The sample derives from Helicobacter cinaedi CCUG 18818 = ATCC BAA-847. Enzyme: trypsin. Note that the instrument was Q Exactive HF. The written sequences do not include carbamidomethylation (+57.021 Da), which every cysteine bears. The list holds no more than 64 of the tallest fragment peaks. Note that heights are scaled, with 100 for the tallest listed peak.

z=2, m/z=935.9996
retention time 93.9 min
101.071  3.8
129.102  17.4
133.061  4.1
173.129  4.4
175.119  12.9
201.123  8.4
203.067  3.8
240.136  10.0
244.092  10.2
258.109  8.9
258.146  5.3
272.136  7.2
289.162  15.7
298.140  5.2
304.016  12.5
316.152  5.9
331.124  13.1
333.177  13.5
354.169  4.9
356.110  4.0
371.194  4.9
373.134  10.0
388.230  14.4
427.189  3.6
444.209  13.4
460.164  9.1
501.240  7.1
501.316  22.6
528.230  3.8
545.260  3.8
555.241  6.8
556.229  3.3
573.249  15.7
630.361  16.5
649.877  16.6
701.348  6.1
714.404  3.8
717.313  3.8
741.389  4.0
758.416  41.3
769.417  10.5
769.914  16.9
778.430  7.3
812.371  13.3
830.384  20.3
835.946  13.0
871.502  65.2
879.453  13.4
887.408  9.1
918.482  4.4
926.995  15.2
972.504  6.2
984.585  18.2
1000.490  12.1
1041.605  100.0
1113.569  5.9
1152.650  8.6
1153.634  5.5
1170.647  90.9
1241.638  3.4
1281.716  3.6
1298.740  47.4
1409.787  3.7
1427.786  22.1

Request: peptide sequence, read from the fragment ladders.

The neutral mass calculated from the precursor m/z 935.9996 and charge 2+ is 1869.985 Da.

Beginning at water plus a proton (19.018), read the y ions from the C-terminus:
y1 175.119: +156.101 = R
y2 289.162: +114.043 = N
y3 388.230: +99.068 = V
y4 501.316: +113.086 = L/I
y5 630.361: +129.045 = E
y6 758.416: +128.055 = Q
y7 871.502: +113.086 = L/I
y8 984.585: +113.083 = L/I
y9 1041.605: +57.020 = G
y10 1170.647: +129.042 = E
y11 1298.740: +128.093 = K
y12 1427.786: +129.046 = E
Mass difference, last y ion to MH+: 443.21 = a gap of unknown composition

The b ions, taken from the N-terminus, build up from a proton (1.007):
b2 201.123: +200.116 = a gap, perhaps L/I + S, or T + V
b3 316.152: +115.029 = D
b4 444.209: +128.057 = Q
b5 573.249: +129.040 = E
b6 701.348: +128.099 = K
b7 830.384: +129.036 = E
b8 887.408: +57.024 = G
b9 1000.490: +113.082 = L/I
b10 1113.569: +113.079 = L/I
b11 1241.638: +128.069 = Q

Reading, N- to C-terminus: [gap 200.116]DQEKEGLLQELVNR (unresolved stretches are given as masses). Each L may be isoleucine.

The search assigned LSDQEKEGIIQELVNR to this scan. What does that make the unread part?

LS weighs 200.116, for the gap of 200.116.
Its calculated mass is 1869.980 Da, and the precursor gives 1869.985.

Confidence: high
Peak identities: [(175.119, "y1"), (289.162, "y2"), (388.230, "y3"), (501.316, "y4"), (630.361, "y5"), (758.416, "y6"), (871.502, "y7"), (984.585, "y8"), (1041.605, "y9"), (1170.647, "y10"), (1298.740, "y11"), (649.877, "y11^2+"), (1427.786, "y12"), (714.404, "y12^2+"), (778.430, "y13^2+"), (835.946, "y14^2+"), (879.453, "y15^2+"), (201.123, "b2"), (316.152, "b3"), (444.209, "b4"), (573.249, "b5"), (701.348, "b6"), (830.384, "b7"), (887.408, "b8"), (1000.490, "b9"), (1113.569, "b10"), (1241.638, "b11"), (272.136, "y2-NH3"), (741.389, "y6-NH3"), (1152.650, "y10-H2O"), (1153.634, "y10-NH3"), (1281.716, "y11-NH3"), (1409.787, "y12-H2O"), (769.417, "y13-H2O^2+"), (769.914, "y13-NH3^2+"), (298.140, "b3-H2O"), (427.189, "b4-NH3"), (555.241, "b5-H2O"), (556.229, "b5-NH3"), (812.371, "b7-H2O"), (173.129, "a2"), (545.260, "a5"), (972.504, "a9"), (926.995, "prec-H2O^2+"), (203.067, "int. SD"), (240.136, "int. EK-H2O"), (244.092, "int. DQ"), (258.109, "int. QE"), (258.146, "int. EK"), (331.124, "int. SDQ"), (371.194, "int. IQE"), (373.134, "int. DQE"), (101.071, "imm. Q")]